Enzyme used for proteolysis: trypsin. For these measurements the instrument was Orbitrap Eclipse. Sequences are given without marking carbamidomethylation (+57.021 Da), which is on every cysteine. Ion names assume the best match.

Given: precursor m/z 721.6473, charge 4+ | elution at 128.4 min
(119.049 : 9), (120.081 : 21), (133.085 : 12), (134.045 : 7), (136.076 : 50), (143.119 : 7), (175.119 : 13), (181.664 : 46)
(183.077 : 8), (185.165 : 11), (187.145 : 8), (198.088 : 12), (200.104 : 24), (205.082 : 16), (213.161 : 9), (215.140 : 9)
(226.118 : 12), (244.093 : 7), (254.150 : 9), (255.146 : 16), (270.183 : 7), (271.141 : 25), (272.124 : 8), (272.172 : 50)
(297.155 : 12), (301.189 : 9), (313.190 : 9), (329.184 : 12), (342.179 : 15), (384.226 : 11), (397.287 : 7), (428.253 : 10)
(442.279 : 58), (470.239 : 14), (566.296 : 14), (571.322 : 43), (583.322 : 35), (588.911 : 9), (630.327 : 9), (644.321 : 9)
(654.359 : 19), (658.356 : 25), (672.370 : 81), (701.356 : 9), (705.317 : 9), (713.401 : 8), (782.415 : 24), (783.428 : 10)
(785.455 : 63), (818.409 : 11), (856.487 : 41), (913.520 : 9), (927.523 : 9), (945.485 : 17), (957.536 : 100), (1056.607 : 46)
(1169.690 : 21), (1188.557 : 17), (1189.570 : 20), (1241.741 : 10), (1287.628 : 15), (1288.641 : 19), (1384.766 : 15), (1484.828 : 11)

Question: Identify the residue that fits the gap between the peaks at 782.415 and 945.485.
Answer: Spacing 163.070 -> tyrosine (Y), residue mass 163.063.

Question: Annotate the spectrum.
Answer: y1 +R at 175.12; y2 +P at 272.17; y4 +GL at 442.28; y5 +E at 571.32; y6 +T at 672.37; y7 +L at 785.46; y8 +A at 856.49; y9 +T at 957.54; y10 +V at 1056.61; y11 +L at 1169.69; b2 +AQ at 200.10; b3 +A at 271.14; b4 +A at 342.18; b5 +Q at 470.24; b6 +I at 583.32; b7 +A at 654.36; b8 +Q at 782.42; b9 +Y at 945.49; b12 +ADG at 1188.56; b13 +V at 1287.63; y2-NH3 at 255.15; y7-H2O 2+ at 384.23; b2-NH3 at 183.08; b6-NH3 at 566.30; int VI-CO at 185.17; int LT-CO at 187.15; int VI at 213.16; int LT at 215.14; int ADG at 244.09; int GVI at 270.18; int DGV at 272.12; int AQI at 313.19; int GSAL at 329.18; Imm-Y at 136.08; b12 iso1 at 1189.57; b13 iso1 at 1288.64

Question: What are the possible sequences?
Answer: AQAAQIAQYADGVIVGSALVTALTEGLPR
Probability: 99%

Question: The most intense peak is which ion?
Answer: You are looking at y9 at m/z 957.536, which corresponds to the last 9 residues (TALTEGLPR), charge 1+.

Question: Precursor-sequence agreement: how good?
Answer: From the calculated m/z, 721.6448, an error of +3.4 ppm follows.

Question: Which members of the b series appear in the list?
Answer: b2, b3, b4, b5, b6, b7, b8, b9, b12 and b13.

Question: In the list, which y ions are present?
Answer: y1, y2, y4, y5, y6, y7, y8, y9, y10 and y11.